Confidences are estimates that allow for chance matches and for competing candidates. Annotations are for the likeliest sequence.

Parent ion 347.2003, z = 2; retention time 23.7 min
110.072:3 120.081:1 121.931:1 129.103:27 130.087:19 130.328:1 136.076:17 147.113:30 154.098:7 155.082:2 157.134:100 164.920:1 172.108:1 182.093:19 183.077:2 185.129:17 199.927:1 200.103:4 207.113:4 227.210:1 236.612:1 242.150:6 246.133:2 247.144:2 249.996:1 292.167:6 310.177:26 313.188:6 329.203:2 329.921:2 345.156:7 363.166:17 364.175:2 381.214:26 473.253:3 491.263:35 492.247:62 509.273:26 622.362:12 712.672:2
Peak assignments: y1 +K 147.11; y2 +Y 310.18; y3 +A 381.21; y4 +Q 509.27; y5 +L 622.36; b2 +AL 185.13; b3 +Q 313.19; y1-H2O 129.10; y1-NH3 130.09; y2-H2O 292.17; y4-H2O 491.26; y4-NH3 492.25; a2 157.13; internal QA-CO 172.11; internal QA 200.10; internal LQ 242.15; internal QAY 363.17; imm Y 136.08
Possible identities:
#1 ALQAYK, 99%
Modifications: none
Calculated monoisotopic mass: 692.3857 Da
Mass error: +0.5 ppm
Matched intensity: 87%
Bond coverage: 5 of 5
Precursor neutral mass: 692.386 Da

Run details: Origin (species): Homo sapiens. Fragmentation | HCD.